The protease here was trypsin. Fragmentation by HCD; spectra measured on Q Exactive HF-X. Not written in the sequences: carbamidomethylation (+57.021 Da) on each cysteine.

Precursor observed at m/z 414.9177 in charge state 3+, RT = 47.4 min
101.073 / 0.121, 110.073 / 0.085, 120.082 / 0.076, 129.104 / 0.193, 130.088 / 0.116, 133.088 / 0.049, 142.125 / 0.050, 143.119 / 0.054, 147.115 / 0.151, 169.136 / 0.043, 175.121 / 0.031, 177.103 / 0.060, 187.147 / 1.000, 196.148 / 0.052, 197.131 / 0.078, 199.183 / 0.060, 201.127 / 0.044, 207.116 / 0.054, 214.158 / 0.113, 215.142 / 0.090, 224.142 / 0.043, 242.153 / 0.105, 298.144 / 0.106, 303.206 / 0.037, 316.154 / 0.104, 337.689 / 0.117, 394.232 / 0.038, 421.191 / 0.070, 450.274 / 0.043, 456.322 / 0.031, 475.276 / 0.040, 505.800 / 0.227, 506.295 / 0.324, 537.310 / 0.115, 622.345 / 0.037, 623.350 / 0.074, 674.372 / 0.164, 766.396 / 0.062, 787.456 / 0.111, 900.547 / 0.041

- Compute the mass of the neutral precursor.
  In daltons, 1241.731, from (m/z − 1.00728) × 3.

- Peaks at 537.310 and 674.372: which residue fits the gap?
  Gap of 137.062 observed, consistent with residue mass 137.059 for histidine (H).

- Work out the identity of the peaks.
  - y1, 147.115
- y3, 303.206
- y4, 450.274
- y5, 537.310
- y6, 674.372
- y6(2+), 337.689
- y7, 787.456
- y7(2+), 394.232
- y8, 900.547
- b2, 215.142
- y1-18, 129.104
- y1-17, 130.088
- y9-18(2+), 505.800
- y9-17(2+), 506.295
- b2-18, 197.131
- a2, 187.147
- IQ-28 internal, 214.158
- IQ internal, 242.153
- Imm-Q, 101.073
- Imm-H, 110.073
- Imm-F, 120.082

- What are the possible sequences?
  TIQLIHSFGVK, 99%